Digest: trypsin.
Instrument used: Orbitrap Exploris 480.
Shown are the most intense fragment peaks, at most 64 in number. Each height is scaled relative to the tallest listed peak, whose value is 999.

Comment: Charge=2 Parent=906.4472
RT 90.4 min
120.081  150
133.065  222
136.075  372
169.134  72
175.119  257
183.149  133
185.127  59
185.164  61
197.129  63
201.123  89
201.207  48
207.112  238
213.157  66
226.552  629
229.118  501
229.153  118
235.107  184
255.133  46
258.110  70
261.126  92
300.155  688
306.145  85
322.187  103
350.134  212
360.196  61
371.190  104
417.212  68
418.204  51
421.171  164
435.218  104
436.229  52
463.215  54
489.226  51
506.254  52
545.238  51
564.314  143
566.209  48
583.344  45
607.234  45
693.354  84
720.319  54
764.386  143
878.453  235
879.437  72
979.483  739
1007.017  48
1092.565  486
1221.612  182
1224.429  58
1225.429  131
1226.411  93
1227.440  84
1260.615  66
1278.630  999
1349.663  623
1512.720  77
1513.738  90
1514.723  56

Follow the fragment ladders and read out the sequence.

The precursor has m/z 906.4472 and charge 2+, which gives a neutral mass of 1810.880 Da.

y series, reading in from the C-terminus, initial value water plus a proton (19.018):
y1 175.119: +156.101 = R
y2 322.187: +147.068 = F
y4 564.314: +242.127 = a gap consistent with E + L/I, or K + N
y5 693.354: +129.040 = E
y6 764.386: +71.032 = A
y8 979.483: +215.097 = a gap consistent with N + T, or Q + S
y9 1092.565: +113.082 = L/I
y10 1221.612: +129.047 = E
y11 1278.630: +57.018 = G
y12 1349.663: +71.033 = A
y13 1512.720: +163.057 = Y
Intact peptide (MH+) less the final y ion: 299.17 = a gap consistent with L/I + W

Take a proton (1.007) as the start and read the b series from the N-terminus:
b2 229.118: +228.111 = a gap consistent with D + L/I, or E + V, or M + P
b3 300.155: +71.037 = A
b4 463.215: +163.060 = Y
b? 720.319: +257.104 = a gap consistent with A + W, or E + Q

Result: (228.111 Da)AYAGEL(215.097 Da)AE(242.127 Da)FR, incomplete where a mass is shown. I and L are not distinguished.

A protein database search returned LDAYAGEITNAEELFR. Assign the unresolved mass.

228.111 Da is LD, whose residues add up to 228.111.
215.097 Da is TN, whose residues add up to 215.091.
242.127 Da is EL, whose residues add up to 242.127.
Peptide mass: 1810.874 Da (calculated).

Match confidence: 99%
Annotated peaks: 120.081: imm F, 136.075: imm Y, 175.119: y1, 201.123: a2, 207.112: AY-CO internal, 229.118: b2, 235.107: AY internal, 258.110: AGE internal, 300.155: b3, 306.145: AYA internal, 322.187: y2, 350.134: DAY internal, 371.190: AGEI internal, 421.171: DAYA internal, 463.215: b4, 564.314: y4, 693.354: y5, 720.319: b7, 764.386: y6, 979.483: y8, 1092.565: y9, 1221.612: y10, 1260.615: y11-H2O, 1278.630: y11, 1349.663: y12, 1512.720: y13